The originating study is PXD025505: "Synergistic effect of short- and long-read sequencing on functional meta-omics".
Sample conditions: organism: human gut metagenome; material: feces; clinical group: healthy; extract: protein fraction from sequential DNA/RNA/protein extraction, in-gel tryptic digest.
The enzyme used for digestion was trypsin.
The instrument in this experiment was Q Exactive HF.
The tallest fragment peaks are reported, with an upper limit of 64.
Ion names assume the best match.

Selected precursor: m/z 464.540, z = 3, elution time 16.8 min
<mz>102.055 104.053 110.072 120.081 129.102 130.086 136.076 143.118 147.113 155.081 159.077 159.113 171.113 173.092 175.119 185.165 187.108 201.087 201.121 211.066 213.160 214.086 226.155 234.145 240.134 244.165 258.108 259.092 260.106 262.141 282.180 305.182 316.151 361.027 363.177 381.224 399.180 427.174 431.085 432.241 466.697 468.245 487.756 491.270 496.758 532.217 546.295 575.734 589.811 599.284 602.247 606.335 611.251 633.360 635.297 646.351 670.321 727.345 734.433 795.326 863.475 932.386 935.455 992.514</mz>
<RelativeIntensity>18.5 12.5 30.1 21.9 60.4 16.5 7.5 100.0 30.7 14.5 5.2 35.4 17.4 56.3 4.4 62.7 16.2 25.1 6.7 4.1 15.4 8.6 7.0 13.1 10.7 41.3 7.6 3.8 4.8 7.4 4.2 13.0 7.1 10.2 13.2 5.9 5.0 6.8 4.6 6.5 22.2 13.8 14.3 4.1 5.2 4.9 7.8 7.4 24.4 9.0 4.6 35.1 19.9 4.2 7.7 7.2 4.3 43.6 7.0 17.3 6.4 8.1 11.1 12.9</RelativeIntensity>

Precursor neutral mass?
Multiplying (m/z − 1.00728) by 3 gives a neutral mass of 1390.598 Da.

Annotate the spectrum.
147.113 [y(1)] | 262.141 [y(2)] | 635.297 [y(6)] | 795.326 [y(7)] | 932.386 [y(8)] | 466.697 [y(8)++] | 532.217 [y(9)++] | 575.734 [y(10)++] | 611.251 [y(11)++] | 171.113 [b(2)] | 129.102 [y(1)-H2O] | 130.086 [y(1)-NH3] | 173.092 [y(3)-H2O++] | 602.247 [y(11)-H2O++] | 143.118 [a(2)] | 427.174 [internal-ASMH] | 104.053 [imm. M] | 110.072 [imm. H]

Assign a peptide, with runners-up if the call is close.
- GIASMHC(+57.02)SANTDK (99%)
Probably co-isolated: VLSVEEKPQHPK (3+), giving 213.160 [b(2)] | 244.165 [y(2)] | 381.224 [y(3)] | 606.335 [y(5)] | 734.433 [y(6)] | 863.475 [y(7)] | 992.514 [y(8)]